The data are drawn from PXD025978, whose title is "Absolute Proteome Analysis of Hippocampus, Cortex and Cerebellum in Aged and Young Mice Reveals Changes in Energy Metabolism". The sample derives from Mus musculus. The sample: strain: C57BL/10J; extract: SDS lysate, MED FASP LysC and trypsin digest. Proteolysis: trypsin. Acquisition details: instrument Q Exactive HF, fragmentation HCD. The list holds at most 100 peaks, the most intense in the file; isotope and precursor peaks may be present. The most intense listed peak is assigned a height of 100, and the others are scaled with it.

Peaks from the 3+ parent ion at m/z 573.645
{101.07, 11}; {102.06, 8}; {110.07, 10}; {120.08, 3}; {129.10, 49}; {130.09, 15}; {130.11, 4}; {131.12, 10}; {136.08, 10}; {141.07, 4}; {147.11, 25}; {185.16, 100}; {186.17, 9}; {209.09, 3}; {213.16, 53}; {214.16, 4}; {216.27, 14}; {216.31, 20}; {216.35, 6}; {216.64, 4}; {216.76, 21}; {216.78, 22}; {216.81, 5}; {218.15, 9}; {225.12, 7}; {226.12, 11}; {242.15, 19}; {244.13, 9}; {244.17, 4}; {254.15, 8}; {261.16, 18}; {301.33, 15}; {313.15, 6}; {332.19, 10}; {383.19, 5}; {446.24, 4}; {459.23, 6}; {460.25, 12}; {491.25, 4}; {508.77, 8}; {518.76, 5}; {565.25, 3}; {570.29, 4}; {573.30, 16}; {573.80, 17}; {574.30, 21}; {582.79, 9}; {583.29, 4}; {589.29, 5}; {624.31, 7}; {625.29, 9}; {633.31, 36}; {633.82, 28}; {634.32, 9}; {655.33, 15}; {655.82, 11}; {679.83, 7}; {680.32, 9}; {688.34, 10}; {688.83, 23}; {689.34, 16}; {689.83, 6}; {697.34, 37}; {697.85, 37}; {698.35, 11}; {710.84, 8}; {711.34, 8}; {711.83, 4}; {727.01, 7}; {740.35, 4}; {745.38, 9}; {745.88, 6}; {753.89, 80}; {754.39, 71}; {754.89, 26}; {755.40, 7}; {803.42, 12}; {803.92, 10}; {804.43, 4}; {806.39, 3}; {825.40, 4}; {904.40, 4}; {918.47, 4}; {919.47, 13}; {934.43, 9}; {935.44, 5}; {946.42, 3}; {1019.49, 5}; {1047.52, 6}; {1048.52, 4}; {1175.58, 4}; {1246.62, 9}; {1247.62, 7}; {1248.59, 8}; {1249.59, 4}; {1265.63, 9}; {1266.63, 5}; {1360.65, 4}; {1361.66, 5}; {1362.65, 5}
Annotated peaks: 147.11 (y1 +K), 261.16 (y2 +N), 332.19 (y3 +A), 460.25 (y4 +Q), 589.29 (y5 +E), 518.76 (y9++), 582.79 (y10++ +Q), 1265.63 (y11 +T), 633.31 (y11++), 697.34 (y12++ +Q), 753.89 (y13++ +I), 803.42 (y14++ +V), 213.16 (b2 +LV), 129.10 (y1-H2O), 130.09 (y1-NH3), 244.13 (y2-NH3), 1019.49 (y9-NH3), 1248.59 (y11-NH3), 624.31 (y11-H2O++), 688.34 (y12-H2O++), 688.83 (y12-NH3++), 745.38 (y13-NH3++), 185.16 (a2), 242.15 (internal IQ), 101.07 (imm Q), 102.06 (imm E), 136.08 (imm Y), 130.11 (y1-H2O isotope), 186.17 (a2 isotope), 214.16 (b2 isotope), 583.29 (y10++ isotope), 633.82 (y11++ isotope), 634.32 (y11++ 2nd isotope), 689.34 (y12-NH3++ isotope), 689.83 (y12-NH3++ 2nd isotope), 697.85 (y12++ isotope), 698.35 (y12++ 2nd isotope), 745.88 (y13-NH3++ isotope), 754.39 (y13++ isotope), 754.89 (y13++ 2nd isotope), 803.92 (y14++ isotope), 804.43 (y14++ 2nd isotope), 1249.59 (y11-NH3 isotope), 1266.63 (y11 isotope)
Rank 1: LVIQTQGRAYEQANK
Probability correct: 0.99
Mods: none
Formula: C74H123N23O24
Intensity explained: 65%
Bond coverage: 11 of 14
Protein's organism: Mus musculus
Neutral mass: 1717.913 Da
Stretches of unproven order: G7-Y10